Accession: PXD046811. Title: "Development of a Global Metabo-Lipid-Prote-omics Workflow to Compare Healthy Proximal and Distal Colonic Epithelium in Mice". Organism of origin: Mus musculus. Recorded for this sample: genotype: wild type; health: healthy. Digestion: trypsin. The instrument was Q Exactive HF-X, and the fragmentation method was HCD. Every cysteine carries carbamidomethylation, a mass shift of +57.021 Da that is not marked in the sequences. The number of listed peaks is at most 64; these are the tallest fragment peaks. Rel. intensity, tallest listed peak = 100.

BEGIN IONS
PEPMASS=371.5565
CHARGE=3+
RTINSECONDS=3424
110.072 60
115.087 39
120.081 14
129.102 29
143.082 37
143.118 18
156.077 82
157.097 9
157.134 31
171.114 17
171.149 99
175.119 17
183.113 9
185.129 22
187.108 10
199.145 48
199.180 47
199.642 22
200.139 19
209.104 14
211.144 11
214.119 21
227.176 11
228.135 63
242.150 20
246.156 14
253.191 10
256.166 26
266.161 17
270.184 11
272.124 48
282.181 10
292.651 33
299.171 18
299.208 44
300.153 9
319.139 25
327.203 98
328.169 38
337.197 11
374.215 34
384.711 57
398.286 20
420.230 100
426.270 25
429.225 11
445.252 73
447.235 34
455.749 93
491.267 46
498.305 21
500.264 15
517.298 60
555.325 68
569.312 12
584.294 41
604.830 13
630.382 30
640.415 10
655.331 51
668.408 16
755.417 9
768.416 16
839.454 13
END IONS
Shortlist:
1. RLLDGLAQAR [90%]
Modifications: none
Precursor error: +1.3 ppm
Bond coverage: 6 of 9
Protein match: 1-phosphatidylinositol 4,5-bisphosphate phosphodiesterase beta-3 (Plcb3, P51432)
Protein positions: 992-1001
Order not fixed by the main ion series: R1-D4
Peaks accounted for: y1 at 175.119; y2 at 246.156; y3 at 374.215; y4 at 445.252; b4 at 498.305; b5 at 555.325; a6 at 640.415; b6 at 668.408